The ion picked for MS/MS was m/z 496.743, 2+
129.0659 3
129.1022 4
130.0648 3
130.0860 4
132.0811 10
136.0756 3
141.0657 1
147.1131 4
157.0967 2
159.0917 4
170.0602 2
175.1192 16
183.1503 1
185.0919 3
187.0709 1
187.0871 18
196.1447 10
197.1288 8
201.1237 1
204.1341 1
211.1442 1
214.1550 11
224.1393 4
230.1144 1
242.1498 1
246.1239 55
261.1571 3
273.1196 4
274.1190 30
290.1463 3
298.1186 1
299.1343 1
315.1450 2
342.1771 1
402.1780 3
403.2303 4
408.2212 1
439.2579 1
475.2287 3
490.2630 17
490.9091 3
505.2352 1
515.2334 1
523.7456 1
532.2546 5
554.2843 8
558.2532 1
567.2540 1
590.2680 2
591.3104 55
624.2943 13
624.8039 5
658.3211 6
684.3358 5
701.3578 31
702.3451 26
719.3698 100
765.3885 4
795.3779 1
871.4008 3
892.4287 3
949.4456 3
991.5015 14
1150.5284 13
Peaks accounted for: 175.1192 (y1) | 290.1463 (y2) | 403.2303 (y3) | 490.2630 (y4) | 591.3104 (y5) | 719.3698 (y6) | 274.1190 (b2) | 402.1780 (b3) | 273.1196 (y2-NH3) | 701.3578 (y6-H2O) | 702.3451 (y6-NH3) | 246.1239 (a2) | 201.1237 (internal SL) | 230.1144 (internal QT) | 315.1450 (internal WQ) | 159.0917 (immonium W)
Putative peptide: SWQTSLDR
Confidence in the match: 99%
Alternatives: n/a
Molecular formula: C42H65N13O15; Monoisotopic mass: 991.4723 Da; Matched intensity: 63%; Bonds covered: 6 of 7; Protein: Uncharacterized protein LOC113501747 (LOC113501747, A0A7E5WDM5); Position in protein: 122-129; Protein's organism: Trichoplusia ni; Measured neutral mass: 991.471 Da

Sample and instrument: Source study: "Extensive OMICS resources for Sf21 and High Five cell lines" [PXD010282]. The study covers Spodoptera frugiperda and Trichoplusia ni. Conditions of this sample: strain: High Five; material: cells; extract: tryptic peptides, high pH reversed-phase prefractionated; method: MaxQuant Andromeda peak list, HCD FTMS. The protein sample was treated with trypsin for digestion. Where isotope peaks gave a fragment's charge, it was converted to its singly charged m/z.